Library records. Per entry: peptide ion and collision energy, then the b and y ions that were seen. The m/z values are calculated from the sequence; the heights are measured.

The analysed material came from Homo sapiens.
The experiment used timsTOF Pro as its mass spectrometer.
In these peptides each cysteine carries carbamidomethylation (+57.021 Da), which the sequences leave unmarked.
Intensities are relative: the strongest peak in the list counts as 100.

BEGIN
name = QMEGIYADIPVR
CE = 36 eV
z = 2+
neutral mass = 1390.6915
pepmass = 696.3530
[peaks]
peak_mz: 1132.600, intensity: 36, annotation: y10
peak_mz: 1003.557, intensity: 50, annotation: y9
peak_mz: 946.536, intensity: 30, annotation: y8
peak_mz: 833.452, intensity: 43, annotation: y7
peak_mz: 670.388, intensity: 55, annotation: y6
peak_mz: 599.351, intensity: 29, annotation: y5
peak_mz: 559.254, intensity: 45, annotation: b5
peak_mz: 484.324, intensity: 57, annotation: y4
peak_mz: 446.170, intensity: 36, annotation: b4
peak_mz: 371.240, intensity: 100, annotation: y3
END

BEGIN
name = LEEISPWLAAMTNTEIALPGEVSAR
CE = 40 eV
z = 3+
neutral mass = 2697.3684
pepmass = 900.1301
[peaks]
peak_mz: 1557.762, intensity: 34, annotation: b14
peak_mz: 1241.623, intensity: 39, annotation: b11
peak_mz: 1110.583, intensity: 39, annotation: b10
peak_mz: 1039.546, intensity: 20, annotation: b9
peak_mz: 1012.579, intensity: 26, annotation: y10
peak_mz: 968.509, intensity: 33, annotation: b8
peak_mz: 899.495, intensity: 40, annotation: y9
peak_mz: 865.941, intensity: 49, annotation: y17++
peak_mz: 855.425, intensity: 46, annotation: b7
peak_mz: 828.457, intensity: 43, annotation: y8
peak_mz: 715.373, intensity: 100, annotation: y7
peak_mz: 669.345, intensity: 37, annotation: b6
peak_mz: 618.321, intensity: 60, annotation: y6
peak_mz: 572.293, intensity: 44, annotation: b5
peak_mz: 485.261, intensity: 33, annotation: b4
peak_mz: 432.257, intensity: 31, annotation: y4
peak_mz: 372.177, intensity: 39, annotation: b3
peak_mz: 358.190, intensity: 37, annotation: y7++
peak_mz: 333.188, intensity: 42, annotation: y3
peak_mz: 243.134, intensity: 21, annotation: b2
END

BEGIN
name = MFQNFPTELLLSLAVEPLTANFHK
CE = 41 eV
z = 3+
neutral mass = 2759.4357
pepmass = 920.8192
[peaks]
peak_mz: 1226.653, intensity: 42, annotation: y11
peak_mz: 1221.597, intensity: 12, annotation: b10
peak_mz: 1155.616, intensity: 32, annotation: y10
peak_mz: 1108.513, intensity: 24, annotation: b9
peak_mz: 1056.547, intensity: 57, annotation: y9
peak_mz: 1047.086, intensity: 64, annotation: y19++
peak_mz: 927.505, intensity: 41, annotation: y8
peak_mz: 866.387, intensity: 58, annotation: b7
peak_mz: 830.452, intensity: 55, annotation: y7
peak_mz: 770.430, intensity: 56, annotation: y14++
peak_mz: 717.368, intensity: 81, annotation: y6
peak_mz: 713.888, intensity: 64, annotation: y13++
peak_mz: 668.286, intensity: 100, annotation: b5
peak_mz: 616.320, intensity: 33, annotation: y5
peak_mz: 578.311, intensity: 81, annotation: y10++
peak_mz: 545.283, intensity: 49, annotation: y4
peak_mz: 521.218, intensity: 15, annotation: b4
peak_mz: 464.256, intensity: 56, annotation: y8++
peak_mz: 431.240, intensity: 29, annotation: y3
END

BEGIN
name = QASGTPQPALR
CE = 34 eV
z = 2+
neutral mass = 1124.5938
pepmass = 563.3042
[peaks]
peak_mz: 951.489, intensity: 85, annotation: b10
peak_mz: 839.473, intensity: 42, annotation: y8
peak_mz: 838.405, intensity: 92, annotation: b9
peak_mz: 767.368, intensity: 44, annotation: b8
peak_mz: 681.404, intensity: 64, annotation: y6
peak_mz: 584.352, intensity: 54, annotation: y5
peak_mz: 359.240, intensity: 12, annotation: y3
peak_mz: 288.203, intensity: 100, annotation: y2
END

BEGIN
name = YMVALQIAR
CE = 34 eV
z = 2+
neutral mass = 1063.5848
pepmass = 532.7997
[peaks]
peak_mz: 901.529, intensity: 28, annotation: y8
peak_mz: 770.488, intensity: 63, annotation: y7
peak_mz: 671.420, intensity: 100, annotation: y6
peak_mz: 600.383, intensity: 63, annotation: y5
peak_mz: 487.299, intensity: 21, annotation: y4
peak_mz: 394.180, intensity: 49, annotation: b3
peak_mz: 359.240, intensity: 20, annotation: y3
peak_mz: 295.111, intensity: 28, annotation: b2
END

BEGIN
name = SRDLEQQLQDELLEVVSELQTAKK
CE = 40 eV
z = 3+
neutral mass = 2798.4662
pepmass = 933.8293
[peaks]
peak_mz: 1231.689, intensity: 10, annotation: y11
peak_mz: 1213.581, intensity: 18, annotation: b10
peak_mz: 1102.647, intensity: 15, annotation: y10
peak_mz: 1100.097, intensity: 29, annotation: y19++
peak_mz: 1003.578, intensity: 27, annotation: y9
peak_mz: 970.495, intensity: 36, annotation: b8
peak_mz: 948.489, intensity: 39, annotation: b16++
peak_mz: 915.496, intensity: 5, annotation: y16++
peak_mz: 904.510, intensity: 33, annotation: y8
peak_mz: 857.411, intensity: 11, annotation: b7
peak_mz: 849.421, intensity: 51, annotation: b14++
peak_mz: 729.432, intensity: 41, annotation: y13++
peak_mz: 729.353, intensity: 43, annotation: b6
peak_mz: 728.357, intensity: 41, annotation: b12++
peak_mz: 688.435, intensity: 22, annotation: y6
peak_mz: 671.815, intensity: 100, annotation: b11++
peak_mz: 616.348, intensity: 56, annotation: y11++
peak_mz: 601.294, intensity: 20, annotation: b5
peak_mz: 575.351, intensity: 42, annotation: y5
peak_mz: 502.293, intensity: 53, annotation: y9++
peak_mz: 485.751, intensity: 47, annotation: b8++
END